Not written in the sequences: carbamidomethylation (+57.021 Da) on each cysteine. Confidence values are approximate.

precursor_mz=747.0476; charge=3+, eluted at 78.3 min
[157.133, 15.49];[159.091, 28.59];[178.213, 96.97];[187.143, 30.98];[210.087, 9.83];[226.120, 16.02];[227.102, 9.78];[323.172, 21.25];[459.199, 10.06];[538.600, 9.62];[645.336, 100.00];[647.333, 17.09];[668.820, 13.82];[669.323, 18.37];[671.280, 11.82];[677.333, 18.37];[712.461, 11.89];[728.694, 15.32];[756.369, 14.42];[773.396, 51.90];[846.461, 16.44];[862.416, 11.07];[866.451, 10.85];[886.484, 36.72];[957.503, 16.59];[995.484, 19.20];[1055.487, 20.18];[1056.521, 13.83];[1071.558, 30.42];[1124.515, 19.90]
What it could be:
- [+42.0106]-MERPDK[+114.0429]AALNALQPPEFR: confident
Modified residues: acetylation on the N-terminus and a diglycine remnant of ubiquitin on K6 | Molecular formula: C97H155N29O30S | Calculated mass: 2238.1215 Da | Protein match: Vacuolar ATPase assembly integral membrane protein VMA21 (VMA21, Q3ZAQ7) | Residues: 1-18 | Species: Homo sapiens | Order not fixed by the main ion series: M1-R3, P4-D5, K6-A8, E16-R18
Annotation: 226.120 y3²⁺, 227.102 int PE, 323.172 y5²⁺, 459.199 b3, 645.336 y5, 668.820 b11-NH3²⁺, 669.323 b11-NH3²⁺ isotope, 671.280 b5, 677.333 b11²⁺, 756.369 y6-NH3, 773.396 y6, 886.484 y7, 957.503 y8, 1055.487 b8, 1071.558 y9

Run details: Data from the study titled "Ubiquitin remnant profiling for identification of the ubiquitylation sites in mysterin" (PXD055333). Organism of origin: Homo sapiens. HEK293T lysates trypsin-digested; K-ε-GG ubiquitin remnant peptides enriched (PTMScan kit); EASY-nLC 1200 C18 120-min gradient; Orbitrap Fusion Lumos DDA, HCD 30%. Sample conditions: strain: HEK293T; material: cells; genotype: mysterin ATPase mutant (K2426A/K2775A) overexpression; extract: K-ε-GG ubiquitin remnant peptide enrichment. The peptides come from proteins digested with trypsin. Precursors were fragmented using HCD; instrument: Orbitrap Fusion Lumos.